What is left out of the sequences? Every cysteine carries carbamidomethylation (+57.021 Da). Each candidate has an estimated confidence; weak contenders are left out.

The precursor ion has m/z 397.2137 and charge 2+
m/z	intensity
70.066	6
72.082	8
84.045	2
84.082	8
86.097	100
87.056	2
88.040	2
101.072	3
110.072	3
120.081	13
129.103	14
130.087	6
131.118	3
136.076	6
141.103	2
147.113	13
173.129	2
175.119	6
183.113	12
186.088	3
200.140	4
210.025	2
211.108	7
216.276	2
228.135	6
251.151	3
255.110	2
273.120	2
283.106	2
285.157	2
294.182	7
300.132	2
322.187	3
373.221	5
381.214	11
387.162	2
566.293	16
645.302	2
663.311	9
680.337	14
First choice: LNGQSFK
Confidence: very high, 99%
Modifications: none
Elemental formula: C35H56N10O11
Calculated mass: 792.4130 Da
Explained intensity: 78%
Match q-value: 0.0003
Stretches of unproven order: none
Peak labels: 84.05: Imm-Q-NH3, 84.08: Imm-K-NH3, 86.10: Imm-L/I, 87.06: Imm-N, 101.07: Imm-Q, 120.08: Imm-F, 129.10: y(1)-H2O, 130.09: y(1)-NH3, 147.11: y(1), 186.09: internal-GQ, 200.14: a(2), 211.11: b(2)-NH3, 228.14: b(2), 255.11: internal-GQS-H2O, 273.12: internal-GQS, 285.16: b(3), 294.18: y(2), 300.13: internal-NGQ, 381.21: y(3), 387.16: internal-NGQS, 566.29: y(5), 663.31: y(6)-NH3, 680.34: y(6)

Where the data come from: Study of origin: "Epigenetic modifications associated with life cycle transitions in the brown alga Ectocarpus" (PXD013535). Organism(s): Ectocarpus siliculosus. The digest was prepared with trypsin. The instrument in this experiment was Q Exactive HF-X; ions were fragmented by HCD.